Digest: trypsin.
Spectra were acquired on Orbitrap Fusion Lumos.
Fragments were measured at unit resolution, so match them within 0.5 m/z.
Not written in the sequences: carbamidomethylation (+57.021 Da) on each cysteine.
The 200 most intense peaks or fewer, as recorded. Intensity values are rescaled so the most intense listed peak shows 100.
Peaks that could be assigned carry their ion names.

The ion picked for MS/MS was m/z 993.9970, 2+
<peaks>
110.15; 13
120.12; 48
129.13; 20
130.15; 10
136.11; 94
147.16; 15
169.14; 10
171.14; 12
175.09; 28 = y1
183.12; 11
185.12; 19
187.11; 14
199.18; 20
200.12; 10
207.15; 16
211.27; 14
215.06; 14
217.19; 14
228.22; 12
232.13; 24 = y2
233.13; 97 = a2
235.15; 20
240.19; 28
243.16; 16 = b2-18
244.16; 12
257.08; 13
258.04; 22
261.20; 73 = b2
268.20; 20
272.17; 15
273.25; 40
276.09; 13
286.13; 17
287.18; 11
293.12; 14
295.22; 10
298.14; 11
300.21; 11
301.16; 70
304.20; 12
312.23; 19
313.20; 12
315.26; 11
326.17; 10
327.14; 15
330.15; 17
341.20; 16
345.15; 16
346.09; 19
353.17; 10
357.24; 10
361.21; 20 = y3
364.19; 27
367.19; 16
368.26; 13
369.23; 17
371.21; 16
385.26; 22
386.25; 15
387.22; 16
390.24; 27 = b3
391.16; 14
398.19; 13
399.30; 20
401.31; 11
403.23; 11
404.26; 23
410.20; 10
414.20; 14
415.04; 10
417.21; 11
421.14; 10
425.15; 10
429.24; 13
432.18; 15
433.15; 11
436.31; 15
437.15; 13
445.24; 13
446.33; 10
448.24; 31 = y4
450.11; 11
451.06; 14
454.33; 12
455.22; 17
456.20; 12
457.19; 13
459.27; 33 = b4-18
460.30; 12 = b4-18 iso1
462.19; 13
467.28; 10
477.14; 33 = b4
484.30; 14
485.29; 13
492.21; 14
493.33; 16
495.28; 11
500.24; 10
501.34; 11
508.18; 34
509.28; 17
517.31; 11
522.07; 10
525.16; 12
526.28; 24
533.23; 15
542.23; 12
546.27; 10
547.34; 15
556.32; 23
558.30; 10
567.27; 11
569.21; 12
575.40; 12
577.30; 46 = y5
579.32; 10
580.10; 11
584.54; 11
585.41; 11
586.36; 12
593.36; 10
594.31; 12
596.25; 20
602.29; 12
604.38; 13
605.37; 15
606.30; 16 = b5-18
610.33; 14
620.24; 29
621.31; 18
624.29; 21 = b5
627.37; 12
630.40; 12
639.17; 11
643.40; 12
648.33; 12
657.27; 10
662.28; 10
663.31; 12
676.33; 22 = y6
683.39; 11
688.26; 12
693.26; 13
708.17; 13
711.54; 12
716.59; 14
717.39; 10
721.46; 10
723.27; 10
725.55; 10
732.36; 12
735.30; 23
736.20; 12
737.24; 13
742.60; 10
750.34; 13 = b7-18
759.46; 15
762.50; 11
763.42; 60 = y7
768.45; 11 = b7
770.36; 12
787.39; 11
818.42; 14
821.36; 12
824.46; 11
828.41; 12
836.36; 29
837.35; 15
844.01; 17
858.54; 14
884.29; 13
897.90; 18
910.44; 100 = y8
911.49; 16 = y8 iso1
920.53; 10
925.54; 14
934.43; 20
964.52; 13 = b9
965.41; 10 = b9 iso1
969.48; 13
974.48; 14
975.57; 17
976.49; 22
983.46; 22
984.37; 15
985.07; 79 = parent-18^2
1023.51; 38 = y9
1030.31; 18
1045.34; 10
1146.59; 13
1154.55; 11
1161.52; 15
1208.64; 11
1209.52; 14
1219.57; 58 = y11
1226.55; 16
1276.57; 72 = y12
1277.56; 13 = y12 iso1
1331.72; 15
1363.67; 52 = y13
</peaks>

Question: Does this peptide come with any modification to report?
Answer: No, none.

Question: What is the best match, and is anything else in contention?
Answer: FLESFSGPVIFSVESEGR (0.99)

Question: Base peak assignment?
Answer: The ion observed at m/z 910.44 is y8. It represents the last 8 residues (FSVESEGR), charge 1+.

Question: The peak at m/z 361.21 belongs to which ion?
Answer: m/z 361.21, ion y3, the last 3 residues (EGR), charge 1+.